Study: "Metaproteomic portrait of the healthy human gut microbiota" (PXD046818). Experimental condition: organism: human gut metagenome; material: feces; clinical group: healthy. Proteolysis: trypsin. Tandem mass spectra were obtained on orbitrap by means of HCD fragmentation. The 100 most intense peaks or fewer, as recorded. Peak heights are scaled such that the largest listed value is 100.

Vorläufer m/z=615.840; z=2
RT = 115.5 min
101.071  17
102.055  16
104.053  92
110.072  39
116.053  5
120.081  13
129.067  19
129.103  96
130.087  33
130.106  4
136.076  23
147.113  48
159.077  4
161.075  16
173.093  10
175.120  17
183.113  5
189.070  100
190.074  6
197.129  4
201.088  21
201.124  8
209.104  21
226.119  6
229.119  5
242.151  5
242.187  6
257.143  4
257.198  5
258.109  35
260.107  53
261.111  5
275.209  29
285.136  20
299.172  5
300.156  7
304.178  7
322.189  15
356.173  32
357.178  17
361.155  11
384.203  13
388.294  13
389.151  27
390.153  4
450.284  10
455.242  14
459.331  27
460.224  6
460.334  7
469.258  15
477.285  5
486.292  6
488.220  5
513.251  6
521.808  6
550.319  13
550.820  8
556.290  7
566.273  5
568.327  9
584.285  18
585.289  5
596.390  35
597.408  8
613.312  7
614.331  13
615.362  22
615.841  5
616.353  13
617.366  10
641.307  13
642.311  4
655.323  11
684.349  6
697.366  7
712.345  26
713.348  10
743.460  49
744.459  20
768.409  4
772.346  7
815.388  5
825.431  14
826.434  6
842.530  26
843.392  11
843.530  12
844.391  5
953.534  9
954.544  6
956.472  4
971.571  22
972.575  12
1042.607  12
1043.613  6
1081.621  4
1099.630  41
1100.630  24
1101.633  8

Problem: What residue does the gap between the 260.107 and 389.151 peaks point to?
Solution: It works out to 129.044, which fits glutamate (E) (residue mass 129.043).

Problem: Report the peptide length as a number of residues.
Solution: 11 residues.

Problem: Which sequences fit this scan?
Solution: MGAEVFHALKK
Posterior probability: 99%

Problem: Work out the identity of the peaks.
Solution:
y(1) 147.113
y(2) 275.209
y(3) 388.294
y(4) 459.331
y(5) 596.390
y(6) 743.460
y(7) 842.530
y(8) 971.571
y(8)²⁺ 486.292
y(9) 1042.607
y(9)²⁺ 521.808
y(10) 1099.630
y(10)²⁺ 550.319
b(2) 189.070
b(3) 260.107
b(4) 389.151
b(5) 488.220
b(7) 772.346
b(8) 843.392
b(9) 956.472
y(1)-H2O 129.103
y(1)-NH3 130.087
y(2)-H2O 257.198
y(8)-H2O²⁺ 477.285
y(10)-H2O 1081.621
a(2) 161.075
a(4) 361.155
a(5) 460.224
a(8) 815.388
prec²⁺ 615.841
GA-CO internal 101.071
GA internal 129.067
AE-CO internal 173.093
AE internal 201.088
EV-CO internal 201.124
HA internal 209.104
EV internal 229.119
LK internal 242.187
FH-CO internal 257.143
GAE internal 258.109
FH internal 285.136
AEV internal 300.156
HAL internal 322.189
FHA internal 356.173
GAEV internal 357.178
VFH internal 384.203
HALK internal 450.284
VFHA internal 455.242
FHAL internal 469.258
EVFH internal 513.251
Imm-E 102.055
Imm-M 104.053
Imm-H 110.072
Imm-F 120.081
y(1)-H2O 13C 130.106
b(2) 13C 190.074
b(3) 13C 261.111
b(4) 13C 390.153
y(4) 13C 460.334
y(10)²⁺ 13C 550.820
y(6) 13C 744.459
y(7) 13C 843.530
b(8) 13C 844.391
y(8) 13C 972.575
y(9) 13C 1043.613
y(10) 13C 1100.630
y(10) 13C2 1101.633

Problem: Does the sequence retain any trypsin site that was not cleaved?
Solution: The enzyme failed to cut after K10, giving a count of 1.

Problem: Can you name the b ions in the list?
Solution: b2, b3, b4, b5, b7, b8 and b9.

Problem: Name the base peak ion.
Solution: What appears at m/z 189.070 is b(2), namely the first 2 residues (MG), charge 1+.

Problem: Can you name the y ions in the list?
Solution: y1, y2, y3, y4, y5, y6, y7, y8, y9 and y10.